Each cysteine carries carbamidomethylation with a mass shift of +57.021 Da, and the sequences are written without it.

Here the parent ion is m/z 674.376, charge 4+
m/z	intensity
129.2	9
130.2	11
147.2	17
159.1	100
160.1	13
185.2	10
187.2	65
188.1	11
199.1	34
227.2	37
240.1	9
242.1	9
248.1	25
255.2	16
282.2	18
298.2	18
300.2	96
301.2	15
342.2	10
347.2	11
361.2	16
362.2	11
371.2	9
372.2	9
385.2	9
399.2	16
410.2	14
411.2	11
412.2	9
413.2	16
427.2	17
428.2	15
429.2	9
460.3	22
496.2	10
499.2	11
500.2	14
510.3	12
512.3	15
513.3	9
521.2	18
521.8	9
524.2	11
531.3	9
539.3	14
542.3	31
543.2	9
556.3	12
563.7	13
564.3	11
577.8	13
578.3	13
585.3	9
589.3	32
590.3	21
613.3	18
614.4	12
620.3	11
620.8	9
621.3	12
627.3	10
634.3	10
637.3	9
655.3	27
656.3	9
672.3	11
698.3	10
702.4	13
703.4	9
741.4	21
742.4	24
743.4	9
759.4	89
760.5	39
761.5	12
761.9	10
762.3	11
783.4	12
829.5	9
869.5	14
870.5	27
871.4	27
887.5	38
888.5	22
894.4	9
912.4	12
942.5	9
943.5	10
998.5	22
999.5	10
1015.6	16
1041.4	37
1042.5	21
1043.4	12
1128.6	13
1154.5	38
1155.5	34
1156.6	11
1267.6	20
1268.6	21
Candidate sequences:
* SVLLPEAEDLKEEILQQGLEVITK (99%)
Mods: none
Monoisotopic mass: 2693.4739 Da
Backbone bonds with an ion: 14 of 23
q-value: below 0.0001
From protein: Spermatogenesis-associated protein 20-like TRX domain-containing protein (Tery_0863, Q117Q5)
Position in protein: 167-190
Order not fixed by the main ion series: S1-V2, E6-I14
Peak labels: y1 147.2; y2 248.1; y3 361.2; y4 460.3; y5 589.3; y6 702.4; y7 759.4; y8 887.5; y9 1015.6; y10 1128.6; b2 187.2; b3 300.2; b4 413.2; b5 510.3; y7-NH3 742.4; y8-H2O 869.5; y9-NH3 998.5; b3-H2O 282.2; a2 159.1; a4 385.2; y7-H2O or y13-H2O++ 741.4; y7-NH3 isotope 743.4; y7 isotope 760.5; y8 isotope 888.5; y9-NH3 isotope 999.5

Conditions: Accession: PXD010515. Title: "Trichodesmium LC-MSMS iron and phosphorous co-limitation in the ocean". Origin (species): Trichodesmium erythraeum IMS101. Conditions of this sample: strain: IMS101. Enzyme: trypsin. MS instrument: Orbitrap Fusion. Expect fragment mass errors of up to 0.5 m/z.